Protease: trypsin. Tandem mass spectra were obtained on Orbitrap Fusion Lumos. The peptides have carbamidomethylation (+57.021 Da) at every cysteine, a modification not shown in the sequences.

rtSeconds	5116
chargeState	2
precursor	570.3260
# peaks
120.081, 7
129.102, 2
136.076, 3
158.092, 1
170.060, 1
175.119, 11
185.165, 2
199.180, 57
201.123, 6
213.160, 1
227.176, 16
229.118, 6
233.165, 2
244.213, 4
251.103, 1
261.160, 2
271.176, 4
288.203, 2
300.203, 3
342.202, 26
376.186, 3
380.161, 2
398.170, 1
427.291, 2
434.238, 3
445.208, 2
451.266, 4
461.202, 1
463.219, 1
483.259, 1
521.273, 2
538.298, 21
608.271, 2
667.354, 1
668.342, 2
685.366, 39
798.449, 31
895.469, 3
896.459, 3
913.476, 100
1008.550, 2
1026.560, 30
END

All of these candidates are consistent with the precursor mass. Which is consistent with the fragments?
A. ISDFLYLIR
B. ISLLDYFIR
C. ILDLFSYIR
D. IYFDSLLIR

Candidate C. Number of matched b and y ions: 5 for A, 5 for B, 10 for C and 3 for D.

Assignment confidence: 99%
Peak annotations: {"120.08": "Imm-F", "136.08": "Imm-Y", "158.09": "y1-NH3", "175.12": "y1", "199.18": "a2", "201.12": "internal LD-CO", "227.18": "b2", "229.12": "internal LD", "233.17": "internal LF-CO", "251.10": "internal SY", "261.16": "internal LF", "271.18": "y2-NH3", "288.20": "y2", "342.20": "b3", "376.19": "internal DLF", "380.16": "internal FSY-H2O", "398.17": "internal FSY", "434.24": "y3-NH3", "451.27": "y3", "463.22": "internal DLFS", "521.27": "y4-NH3", "538.30": "y4", "667.35": "y5-H2O", "668.34": "y5-NH3", "685.37": "y5", "798.45": "y6", "895.47": "y7-H2O", "913.48": "y7", "1008.55": "y8-H2O", "1026.56": "y8"}